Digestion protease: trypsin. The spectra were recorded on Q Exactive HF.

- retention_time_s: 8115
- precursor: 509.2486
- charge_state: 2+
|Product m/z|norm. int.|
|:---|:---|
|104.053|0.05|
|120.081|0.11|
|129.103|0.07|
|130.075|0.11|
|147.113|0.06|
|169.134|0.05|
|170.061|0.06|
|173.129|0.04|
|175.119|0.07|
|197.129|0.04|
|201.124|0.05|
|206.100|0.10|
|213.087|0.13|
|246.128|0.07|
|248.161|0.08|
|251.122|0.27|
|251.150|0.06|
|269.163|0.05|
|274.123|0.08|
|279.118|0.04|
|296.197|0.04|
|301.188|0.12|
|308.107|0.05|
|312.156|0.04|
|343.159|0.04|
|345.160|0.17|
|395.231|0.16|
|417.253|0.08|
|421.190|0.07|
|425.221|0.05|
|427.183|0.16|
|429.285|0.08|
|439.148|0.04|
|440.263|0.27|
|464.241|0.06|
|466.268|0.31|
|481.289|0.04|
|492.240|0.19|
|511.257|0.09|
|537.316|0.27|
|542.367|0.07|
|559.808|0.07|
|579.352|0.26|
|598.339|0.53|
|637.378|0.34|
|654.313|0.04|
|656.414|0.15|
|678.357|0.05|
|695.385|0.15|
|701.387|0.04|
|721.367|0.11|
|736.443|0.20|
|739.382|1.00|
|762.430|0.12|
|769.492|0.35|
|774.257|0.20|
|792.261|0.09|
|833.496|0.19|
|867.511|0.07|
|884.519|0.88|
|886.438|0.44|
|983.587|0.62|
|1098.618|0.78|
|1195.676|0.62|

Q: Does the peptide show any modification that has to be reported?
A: Yes. Reportable: carbamidomethylation on C3.

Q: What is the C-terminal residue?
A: Lysine, i.e. K.

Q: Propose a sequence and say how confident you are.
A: MFC[+57.0215]IAFTK (confidence 99%)

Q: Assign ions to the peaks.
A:
739.382	y6
466.268	y4
251.122	a2
579.352	y5
345.160	internal C[+57.0215]IA
395.231	y3
721.367	y6-H2O
120.081	imm F
248.161	y2
129.103	y1-H2O
421.190	internal FC[+57.0215]I
147.113	y1
104.053	imm M
439.148	b3
279.118	b2